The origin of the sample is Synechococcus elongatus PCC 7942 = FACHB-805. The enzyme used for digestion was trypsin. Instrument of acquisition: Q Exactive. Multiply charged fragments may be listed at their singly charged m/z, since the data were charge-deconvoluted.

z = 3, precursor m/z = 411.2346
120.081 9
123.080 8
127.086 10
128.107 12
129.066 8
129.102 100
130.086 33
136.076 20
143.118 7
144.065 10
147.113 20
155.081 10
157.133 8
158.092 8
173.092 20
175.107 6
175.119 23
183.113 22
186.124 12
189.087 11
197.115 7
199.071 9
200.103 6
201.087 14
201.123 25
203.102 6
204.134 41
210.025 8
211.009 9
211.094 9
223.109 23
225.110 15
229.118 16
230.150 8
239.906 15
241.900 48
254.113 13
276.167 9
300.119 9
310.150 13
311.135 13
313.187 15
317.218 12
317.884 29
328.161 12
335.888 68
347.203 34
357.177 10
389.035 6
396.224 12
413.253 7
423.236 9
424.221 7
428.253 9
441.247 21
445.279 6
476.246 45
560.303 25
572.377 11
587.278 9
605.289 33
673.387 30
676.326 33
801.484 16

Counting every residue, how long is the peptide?
It contains 11 residues.

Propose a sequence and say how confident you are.
LDTTKLDQLGK 0.99

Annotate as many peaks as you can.
- 147.113: y1
- 204.134: y2
- 317.218: y3
- 445.279: y4
- 560.303: y5
- 673.387: y6
- 801.484: y7
- 229.118: b2
- 129.102: y1-H2O
- 130.086: y1-NH3
- 186.124: y2-H2O
- 428.253: y4-NH3
- 201.123: a2
- 357.177: internal LDQ

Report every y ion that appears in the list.
y1, y2, y3, y4, y5, y6 and y7.

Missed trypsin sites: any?
The peptide has 1, after K5.

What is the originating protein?
Chaperonin GroEL (groEL, P22879), residues 308 to 318; the same sequence is also encoded elsewhere (other genes: 1).